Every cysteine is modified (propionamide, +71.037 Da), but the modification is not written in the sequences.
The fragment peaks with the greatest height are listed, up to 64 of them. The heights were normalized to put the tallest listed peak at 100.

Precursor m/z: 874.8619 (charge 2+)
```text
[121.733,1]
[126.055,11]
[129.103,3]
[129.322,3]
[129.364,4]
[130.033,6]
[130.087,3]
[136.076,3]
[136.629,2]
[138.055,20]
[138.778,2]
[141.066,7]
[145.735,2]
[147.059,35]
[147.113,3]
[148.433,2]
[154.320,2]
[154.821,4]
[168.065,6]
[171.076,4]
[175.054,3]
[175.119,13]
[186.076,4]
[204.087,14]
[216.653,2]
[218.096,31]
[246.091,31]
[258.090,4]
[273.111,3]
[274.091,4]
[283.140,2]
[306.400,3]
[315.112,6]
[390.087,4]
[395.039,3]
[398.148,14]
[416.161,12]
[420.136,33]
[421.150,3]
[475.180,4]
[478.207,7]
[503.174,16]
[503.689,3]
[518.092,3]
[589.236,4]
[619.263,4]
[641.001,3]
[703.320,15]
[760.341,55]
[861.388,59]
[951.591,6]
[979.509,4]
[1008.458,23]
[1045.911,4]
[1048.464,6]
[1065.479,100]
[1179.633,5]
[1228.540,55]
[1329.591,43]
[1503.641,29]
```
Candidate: CACTYGFTGPQCER
Confidence: 99%
Molecular formula: C72H109N21O24S3 | Theoretical neutral mass: 1747.7116 Da | Intensity explained: 73% | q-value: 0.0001 | Protein's organism: Homo sapiens | Observed mass: 1747.709 Da | Order not fixed by the main ion series: C1-A2, P10-Q11, C12-E13
Assignments:
```text
[121.733,1] unassigned
[126.055,11] unassigned
[129.103,3] unassigned
[129.322,3] unassigned
[129.364,4] unassigned
[130.033,6] unassigned
[130.087,3] unassigned
[136.076,3] Y immonium
[136.629,2] unassigned
[138.055,20] unassigned
[138.778,2] unassigned
[141.066,7] unassigned
[145.735,2] unassigned
[147.059,35] a1
[147.113,3] unassigned
[148.433,2] unassigned
[154.320,2] unassigned
[154.821,4] unassigned
[168.065,6] unassigned
[171.076,4] unassigned
[175.054,3] unassigned
[175.119,13] y1
[186.076,4] unassigned
[204.087,14] unassigned
[216.653,2] unassigned
[218.096,31] a2
[246.091,31] b2
[258.090,4] unassigned
[273.111,3] unassigned
[274.091,4] unassigned
[283.140,2] int GPQ
[306.400,3] unassigned
[315.112,6] unassigned
[390.087,4] unassigned
[395.039,3] unassigned
[398.148,14] unassigned
[416.161,12] unassigned
[420.136,33] b3
[421.150,3] unassigned
[475.180,4] unassigned
[478.207,7] y3
[503.174,16] b4-18
[503.689,3] unassigned
[518.092,3] unassigned
[589.236,4] y4-17
[619.263,4] unassigned
[641.001,3] unassigned
[703.320,15] y5
[760.341,55] y6
[861.388,59] y7
[951.591,6] unassigned
[979.509,4] unassigned
[1008.458,23] y8
[1045.911,4] unassigned
[1048.464,6] unassigned
[1065.479,100] y9
[1179.633,5] unassigned
[1228.540,55] y10
[1329.591,43] y11
[1503.641,29] y12
```

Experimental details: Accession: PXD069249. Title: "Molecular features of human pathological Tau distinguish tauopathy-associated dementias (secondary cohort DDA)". The sample derives from Homo sapiens. Conditions of this sample: material: brain tissue, Brodmann area 39; extract: sarkosyl-insoluble fraction; clinical group: progressive supranuclear palsy. enzyme=trypsin. MS instrument: Q Exactive HF | fragmentation: HCD.